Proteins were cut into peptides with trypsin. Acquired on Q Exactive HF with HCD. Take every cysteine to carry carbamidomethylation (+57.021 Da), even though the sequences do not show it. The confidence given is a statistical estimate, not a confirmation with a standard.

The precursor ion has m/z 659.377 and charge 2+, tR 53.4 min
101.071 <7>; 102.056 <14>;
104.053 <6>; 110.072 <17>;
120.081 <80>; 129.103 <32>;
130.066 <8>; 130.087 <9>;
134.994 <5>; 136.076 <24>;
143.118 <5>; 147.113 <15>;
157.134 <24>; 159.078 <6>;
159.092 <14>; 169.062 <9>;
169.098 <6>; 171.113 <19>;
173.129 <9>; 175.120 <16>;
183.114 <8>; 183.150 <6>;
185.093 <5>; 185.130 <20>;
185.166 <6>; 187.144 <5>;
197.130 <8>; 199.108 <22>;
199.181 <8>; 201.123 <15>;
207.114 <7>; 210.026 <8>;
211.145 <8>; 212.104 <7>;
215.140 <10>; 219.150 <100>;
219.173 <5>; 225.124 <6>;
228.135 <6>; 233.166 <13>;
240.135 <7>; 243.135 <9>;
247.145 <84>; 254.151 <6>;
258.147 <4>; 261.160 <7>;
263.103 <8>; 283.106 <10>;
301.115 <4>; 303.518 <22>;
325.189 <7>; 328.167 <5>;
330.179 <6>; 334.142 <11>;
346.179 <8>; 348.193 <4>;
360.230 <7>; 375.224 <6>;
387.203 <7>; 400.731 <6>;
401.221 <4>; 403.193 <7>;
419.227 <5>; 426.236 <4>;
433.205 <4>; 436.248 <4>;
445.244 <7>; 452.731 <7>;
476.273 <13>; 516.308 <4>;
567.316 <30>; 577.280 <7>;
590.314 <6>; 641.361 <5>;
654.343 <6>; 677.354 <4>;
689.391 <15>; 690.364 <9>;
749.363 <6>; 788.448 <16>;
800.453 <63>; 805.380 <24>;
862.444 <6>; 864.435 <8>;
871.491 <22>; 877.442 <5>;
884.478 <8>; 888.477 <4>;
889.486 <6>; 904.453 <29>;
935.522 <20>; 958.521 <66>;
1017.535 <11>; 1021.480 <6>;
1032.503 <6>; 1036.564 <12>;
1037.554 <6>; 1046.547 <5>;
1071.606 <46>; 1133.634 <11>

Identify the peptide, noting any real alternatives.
{"VFLSAPNITLDK": "very strong"}

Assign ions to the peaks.
F immonium at 120.081, y1-H2O at 129.103, y1-NH3 at 130.087, y1 at 147.113, a2 at 219.150, b2 at 247.145, PNI internal at 325.189, FLS internal at 348.193, b3 at 360.230, y3 at 375.224, y7 2+ at 400.731, FLSA internal at 419.227, PNIT internal at 426.236, y8 2+ at 436.248, y4 at 476.273, PNITLD internal at 654.343, y7 at 800.453, y8 at 871.491, y9 at 958.521, y10 at 1071.606

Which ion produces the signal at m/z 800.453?
Identity of m/z 800.453: y7 - the last 7 residues (PNITLDK), charge 1+.

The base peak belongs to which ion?
The peak at m/z 219.150 is the ion a2, which here means the first 2 residues (VF), charge 1+, minus CO.

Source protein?
ATP synthase subunit delta (atpH, A0ABT6TWB9, Cohnella hashimotonis), residues 47 to 58.

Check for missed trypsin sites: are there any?
Count: 0.